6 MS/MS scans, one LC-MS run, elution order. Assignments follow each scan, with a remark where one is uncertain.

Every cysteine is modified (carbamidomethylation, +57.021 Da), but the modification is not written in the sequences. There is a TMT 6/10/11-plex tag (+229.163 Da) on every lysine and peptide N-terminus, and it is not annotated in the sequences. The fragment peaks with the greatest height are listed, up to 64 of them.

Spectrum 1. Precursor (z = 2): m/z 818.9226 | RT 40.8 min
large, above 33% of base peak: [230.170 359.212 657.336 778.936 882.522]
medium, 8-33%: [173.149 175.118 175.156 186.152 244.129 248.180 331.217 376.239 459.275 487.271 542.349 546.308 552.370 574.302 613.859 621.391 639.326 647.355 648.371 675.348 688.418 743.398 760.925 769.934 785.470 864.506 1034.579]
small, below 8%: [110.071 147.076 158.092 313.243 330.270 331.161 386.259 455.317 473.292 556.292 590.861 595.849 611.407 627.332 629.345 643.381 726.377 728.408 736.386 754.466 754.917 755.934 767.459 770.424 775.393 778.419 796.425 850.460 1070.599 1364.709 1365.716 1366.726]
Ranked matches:
- EQST(ph)PPKSPQ - very likely
Fragment ions: 147.076 = y1 | 244.129 = y2 | 331.161 = y3 | 688.418 = y4 | 785.470 = y5 | 882.522 = y6 | 359.212 = b1 | 487.271 = b2 | 574.302 = b3 | 767.459 = y5-H2O | 864.506 = y6-H2O | 556.292 = b3-H2O | 657.336 = b4-H3PO4 | 648.371 = b8-H3PO4++ | 331.217 = a1 | 459.275 = a2 | 546.308 = a3 | 769.934 = parent-H3PO4++ | 455.317 = int. PK | 542.349 = int. PKS | 552.370 = int. PPK | 230.170 = intact tag

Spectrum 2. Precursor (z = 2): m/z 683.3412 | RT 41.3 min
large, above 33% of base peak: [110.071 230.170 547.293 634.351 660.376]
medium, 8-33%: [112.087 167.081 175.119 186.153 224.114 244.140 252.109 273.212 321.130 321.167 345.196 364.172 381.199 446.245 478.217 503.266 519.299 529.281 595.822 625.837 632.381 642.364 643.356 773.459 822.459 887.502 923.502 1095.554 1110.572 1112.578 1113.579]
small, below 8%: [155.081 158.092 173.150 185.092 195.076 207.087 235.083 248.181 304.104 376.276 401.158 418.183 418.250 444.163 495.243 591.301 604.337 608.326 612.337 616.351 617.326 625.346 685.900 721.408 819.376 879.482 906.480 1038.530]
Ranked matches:
- DTTIINHS(ph)R - near certain
Fragment ions: 175.119 = y1 | 345.196 = b1 | 446.245 = b2 | 547.293 = b3 | 660.376 = b4 | 773.459 = b5 | 887.502 = b6 | 158.092 = y1-NH3 | 244.140 = y2-H3PO4 | 381.199 = y3-H3PO4 | 495.243 = y4-H3PO4 | 608.326 = y5-H3PO4 | 721.408 = y6-H3PO4 | 822.459 = y7-H3PO4 | 923.502 = y8-H3PO4 | 529.281 = b3-H2O | 642.364 = b4-H2O | 418.250 = a2 | 519.299 = a3 | 632.381 = a4 | 634.351 = parent-H3PO4++ | 224.114 = int. NH-CO | 252.109 = int. NH | 110.071 = immonium H | 112.087 = immonium R-NH3 | 230.170 = intact tag

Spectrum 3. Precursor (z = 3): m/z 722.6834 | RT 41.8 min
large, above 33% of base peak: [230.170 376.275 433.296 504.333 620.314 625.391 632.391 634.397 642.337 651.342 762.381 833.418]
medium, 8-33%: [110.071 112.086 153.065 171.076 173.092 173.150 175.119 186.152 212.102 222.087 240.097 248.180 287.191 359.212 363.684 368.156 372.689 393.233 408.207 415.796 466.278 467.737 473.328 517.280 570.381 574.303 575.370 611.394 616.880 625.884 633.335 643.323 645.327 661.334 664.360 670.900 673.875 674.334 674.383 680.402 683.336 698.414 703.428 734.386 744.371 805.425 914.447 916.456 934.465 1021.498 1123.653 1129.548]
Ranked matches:
- EGTGSTATSSSS(ph)TAGAAGK - long shot
- EGTGSTATSSS(ph)STAGAAGK - long shot
- EGTGSTATSS(ph)SSTAGAAGK - long shot
- EGTGSTATSSSST(ph)AGAAGK - long shot
Fragment ions (first sequence): 376.275 = y1 | 433.296 = y2 | 504.333 = y3 | 575.370 = y4 | 632.391 = y5 | 703.428 = y6 | 359.212 = b1 | 517.280 = b3 | 574.303 = b4 | 661.334 = b5 | 762.381 = b6 | 833.418 = b7 | 934.465 = b8 | 1021.498 = b9 | 643.323 = b5-H2O | 744.371 = b6-H2O | 916.456 = b8-H2O | 633.335 = a5 | 734.386 = a6 | 805.425 = a7 | 230.170 = intact tag

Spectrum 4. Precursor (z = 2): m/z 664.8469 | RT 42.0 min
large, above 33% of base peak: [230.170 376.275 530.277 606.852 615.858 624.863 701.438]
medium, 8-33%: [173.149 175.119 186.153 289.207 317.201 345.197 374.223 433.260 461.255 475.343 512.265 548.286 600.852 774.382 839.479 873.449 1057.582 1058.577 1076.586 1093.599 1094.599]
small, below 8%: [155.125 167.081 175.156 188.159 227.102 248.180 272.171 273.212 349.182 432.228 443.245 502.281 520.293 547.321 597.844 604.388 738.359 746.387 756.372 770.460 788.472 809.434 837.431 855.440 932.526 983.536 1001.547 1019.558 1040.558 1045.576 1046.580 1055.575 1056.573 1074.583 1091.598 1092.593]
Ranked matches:
- SGSS(ph)PEVK - near certain
Fragment ions: 376.275 = y1 | 475.343 = y2 | 604.388 = y3 | 701.438 = y4 | 317.201 = b1 | 374.223 = b2 | 461.255 = b3 | 770.460 = y5-H3PO4 | 443.245 = b3-H2O | 530.277 = b4-H3PO4 | 756.372 = b6-H3PO4 | 855.440 = b7-H3PO4 | 289.207 = a1 | 433.260 = a3 | 615.858 = parent-H3PO4++ | 230.170 = intact tag

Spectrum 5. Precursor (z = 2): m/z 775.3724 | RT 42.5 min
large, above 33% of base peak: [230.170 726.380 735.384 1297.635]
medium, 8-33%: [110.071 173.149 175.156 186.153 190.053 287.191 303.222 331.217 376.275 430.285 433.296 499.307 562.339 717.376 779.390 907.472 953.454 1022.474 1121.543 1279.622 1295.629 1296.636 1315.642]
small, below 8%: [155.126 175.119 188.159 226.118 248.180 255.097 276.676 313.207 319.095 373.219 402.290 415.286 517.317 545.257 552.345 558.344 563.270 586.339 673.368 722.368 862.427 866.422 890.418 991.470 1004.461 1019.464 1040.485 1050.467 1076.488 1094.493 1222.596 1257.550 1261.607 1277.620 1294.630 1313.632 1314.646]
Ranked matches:
- TVS(ph)SSGCEGK - likely
- TVSS(ph)SGCEGK - long shot
Fragment ions (first sequence): 376.275 = y1 | 433.296 = y2 | 562.339 = y3 | 722.368 = y4 | 779.390 = y5 | 866.422 = y6 | 953.454 = y7 | 331.217 = b1 | 430.285 = b2 | 415.286 = y2-H2O | 1022.474 = y8-H3PO4 | 1121.543 = y9-H3PO4 | 499.307 = b3-H3PO4 | 586.339 = b4-H3PO4 | 673.368 = b5-H3PO4 | 890.418 = b7-H3PO4 | 1019.464 = b8-H3PO4 | 1076.488 = b9-H3PO4 | 303.222 = a1 | 402.290 = a2 | 726.380 = parent-H3PO4++ | 230.170 = intact tag

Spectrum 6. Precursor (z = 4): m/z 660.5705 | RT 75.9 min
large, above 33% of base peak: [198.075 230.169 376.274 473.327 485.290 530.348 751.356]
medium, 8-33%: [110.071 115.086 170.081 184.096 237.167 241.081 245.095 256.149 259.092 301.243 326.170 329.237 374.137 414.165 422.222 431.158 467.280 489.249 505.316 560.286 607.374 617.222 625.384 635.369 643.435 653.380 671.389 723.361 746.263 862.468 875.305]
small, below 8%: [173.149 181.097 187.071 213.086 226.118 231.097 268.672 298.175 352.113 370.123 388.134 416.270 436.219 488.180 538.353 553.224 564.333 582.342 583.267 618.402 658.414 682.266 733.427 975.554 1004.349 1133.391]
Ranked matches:
- VSS(ph)PAPM(ox)EGGEEEEELLGPK - very likely
Fragment ions: 376.274 = y1 | 473.327 = y2 | 237.167 = y2++ | 530.348 = y3 | 643.435 = y4 | 329.237 = b1 | 416.270 = b2 | 583.267 = b3 | 751.356 = b5 | 485.290 = b3-H3PO4 | 582.342 = b4-H3PO4 | 653.380 = b5-H3PO4 | 301.243 = a1 | 723.361 = a5 | 187.071 = int. EG | 231.097 = int. EE-CO | 241.081 = int. EE-H2O | 245.095 = int. PM(ox) | 259.092 = int. EE | 370.123 = int. EEE-H2O | 374.137 = int. PM(ox)E | 388.134 = int. EEE | 431.158 = int. PM(ox)EG | 488.180 = int. PM(ox)EGG | 617.222 = int. PM(ox)EGGE | 230.169 = intact tag

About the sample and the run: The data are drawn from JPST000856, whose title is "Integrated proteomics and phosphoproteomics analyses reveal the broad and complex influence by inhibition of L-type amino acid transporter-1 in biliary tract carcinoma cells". The specimen is from Homo sapiens. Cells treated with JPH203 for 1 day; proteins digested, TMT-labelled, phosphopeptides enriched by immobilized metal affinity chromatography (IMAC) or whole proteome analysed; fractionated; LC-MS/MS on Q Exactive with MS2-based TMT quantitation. Recorded for this sample: strain: HuCCT1; material: biliary tract cancer cells; extract: IMAC phosphopeptide enrichment. Proteins were digested with trypsin. The mass spectrometer was Q Exactive.